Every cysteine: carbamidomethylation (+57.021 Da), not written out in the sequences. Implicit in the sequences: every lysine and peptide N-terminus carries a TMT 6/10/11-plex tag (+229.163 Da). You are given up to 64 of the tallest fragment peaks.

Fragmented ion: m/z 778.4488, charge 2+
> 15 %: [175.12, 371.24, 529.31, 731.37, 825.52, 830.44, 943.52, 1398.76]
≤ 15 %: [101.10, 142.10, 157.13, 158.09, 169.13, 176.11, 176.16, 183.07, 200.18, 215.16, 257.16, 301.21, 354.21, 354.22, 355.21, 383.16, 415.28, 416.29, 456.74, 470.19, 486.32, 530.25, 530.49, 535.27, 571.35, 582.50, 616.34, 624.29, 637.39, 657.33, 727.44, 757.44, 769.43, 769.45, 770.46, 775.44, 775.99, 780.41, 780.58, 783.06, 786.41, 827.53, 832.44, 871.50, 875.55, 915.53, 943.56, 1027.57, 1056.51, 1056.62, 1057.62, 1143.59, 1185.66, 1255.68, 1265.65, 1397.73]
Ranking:
  ALDSDVIIEPVR [near certain, 99%]
Mods: only the fixed ones | Chemical formula: C66[13C]4H119N16[15N]O22 | Cleavages seen: 9 of 11 | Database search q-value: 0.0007 | Neutral mass: 1554.883 Da
Identified fragments: 175.12 = y1, 371.24 = y3, 825.52 = y7, 1027.57 = y9, 1255.68 = y11, 301.21 = b1, 529.31 = b3, 616.34 = b4, 731.37 = b5, 830.44 = b6, 943.52 = b7, 1056.62 = b8, 1185.66 = b9, 158.09 = y1-NH3, 354.21 = y3-NH3, 355.21 = y6-NH3 2+, 915.53 = a7, 1057.62 = b8 M+1

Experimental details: Conditions of this sample: organism: Haematococcus pluvialis; material: extracellular vesicles from culture medium; treatment: high light (350 µmol/m2/s) and sodium acetate (45 mM) stress; extract: exosome protein extraction kit, tryptic peptides; method: TMT labelling, HPLC fractionation, LC-MS/MS. Proteins were digested with trypsin.